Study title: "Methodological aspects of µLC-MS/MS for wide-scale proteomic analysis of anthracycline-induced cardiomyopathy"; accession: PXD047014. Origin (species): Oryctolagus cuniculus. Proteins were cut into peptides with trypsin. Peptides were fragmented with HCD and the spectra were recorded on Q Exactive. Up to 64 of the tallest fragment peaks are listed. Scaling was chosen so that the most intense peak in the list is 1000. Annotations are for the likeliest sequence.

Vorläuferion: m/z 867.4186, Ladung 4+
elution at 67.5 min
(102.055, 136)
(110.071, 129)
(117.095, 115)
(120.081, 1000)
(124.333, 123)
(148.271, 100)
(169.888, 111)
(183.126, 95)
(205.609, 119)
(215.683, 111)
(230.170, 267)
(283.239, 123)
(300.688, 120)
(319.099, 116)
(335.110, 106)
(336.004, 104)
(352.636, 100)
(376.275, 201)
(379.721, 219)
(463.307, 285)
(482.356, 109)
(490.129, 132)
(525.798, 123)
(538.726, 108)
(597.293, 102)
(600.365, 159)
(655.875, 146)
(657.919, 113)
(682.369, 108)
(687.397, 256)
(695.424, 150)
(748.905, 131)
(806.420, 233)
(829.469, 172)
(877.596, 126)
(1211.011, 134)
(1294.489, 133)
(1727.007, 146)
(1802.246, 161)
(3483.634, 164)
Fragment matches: 376.275 y1 +K(tmt) | 463.307 y2 +S | 600.365 y3 +H | 300.688 y3++ | 687.397 y4 +S | 379.721 y5++ +A | 829.469 y6 +A | 525.798 b9++ | 655.875 b11++ +LF | 748.905 b13++ +AD | 806.420 b14++ +D | 102.055 imm(E) | 110.071 imm(H) | 120.081 imm(F) | 230.170 intact tag
Candidates:
1) (tmt)-SPRPPASAGLFADDEEDDEDFFAASHSK(tmt) - 90%
PTMs: a TMT 6/10/11-plex tag on the N-terminus and a TMT 6/10/11-plex tag on K28
Formula: C146[13C]8H226N36[15N]2O53
Precursor error: +2.5 ppm
Intensity explained: 54%
Bonds covered: 10 of 27
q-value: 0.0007
Observed mass: 3465.645 Da
Residues the ladder does not order: S1-G9, L10-F11, A12-D13, E15-F22